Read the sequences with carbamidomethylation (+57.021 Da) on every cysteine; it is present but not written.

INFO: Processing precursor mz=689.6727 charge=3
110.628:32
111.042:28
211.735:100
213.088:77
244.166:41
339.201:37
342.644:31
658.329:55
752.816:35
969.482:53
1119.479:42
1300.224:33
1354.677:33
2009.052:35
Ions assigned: 658.329 y5, 969.482 y8, 244.166 y2
Leading candidate: LDEVNGLLEDPDVWNNPK, probability 60%

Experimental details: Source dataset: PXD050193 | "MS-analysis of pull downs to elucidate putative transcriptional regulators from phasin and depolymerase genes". The sample was prepared from Cupriavidus necator H16. Experimental condition: strain: Re2058/pCB113 (derived from H16); material: promoter pull-down eluate from crude protein extract; medium: mineral salts medium with canola oil and urea; treatment: promoter DNA pull-down. Enzymatic digestion was performed using trypsin. Instrument of acquisition: Q Exactive HF. Multiply charged fragments may be listed at their singly charged m/z, since the data were charge-deconvoluted.